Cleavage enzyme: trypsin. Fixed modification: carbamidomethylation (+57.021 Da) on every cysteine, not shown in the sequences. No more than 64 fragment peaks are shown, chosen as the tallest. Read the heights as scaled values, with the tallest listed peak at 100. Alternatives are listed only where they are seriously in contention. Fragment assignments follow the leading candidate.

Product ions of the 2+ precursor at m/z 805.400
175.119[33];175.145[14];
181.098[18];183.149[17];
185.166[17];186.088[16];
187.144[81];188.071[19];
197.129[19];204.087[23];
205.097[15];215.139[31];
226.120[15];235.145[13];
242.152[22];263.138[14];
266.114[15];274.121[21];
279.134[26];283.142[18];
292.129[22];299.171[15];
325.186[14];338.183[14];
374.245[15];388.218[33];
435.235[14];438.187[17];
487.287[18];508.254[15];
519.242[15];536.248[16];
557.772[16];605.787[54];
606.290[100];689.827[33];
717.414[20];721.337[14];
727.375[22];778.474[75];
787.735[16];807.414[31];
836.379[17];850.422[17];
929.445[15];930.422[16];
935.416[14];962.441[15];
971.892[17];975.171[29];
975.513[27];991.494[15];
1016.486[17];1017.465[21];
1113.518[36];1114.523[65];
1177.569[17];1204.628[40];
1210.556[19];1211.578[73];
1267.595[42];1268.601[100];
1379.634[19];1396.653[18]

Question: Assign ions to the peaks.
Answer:
- y1, 175.119
- a2, 187.144
- b2-H2O, 197.129
- b2, 215.139
- int(QGP), 283.142
- int(IQG), 299.171
- b3-H2O, 325.186
- y10(2+), 605.787
- y5, 727.375
- y7, 929.445
- y9, 1113.518
- y11, 1267.595

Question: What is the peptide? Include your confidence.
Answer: TIQGPPSSDYIFER
ID confidence: confident, 99%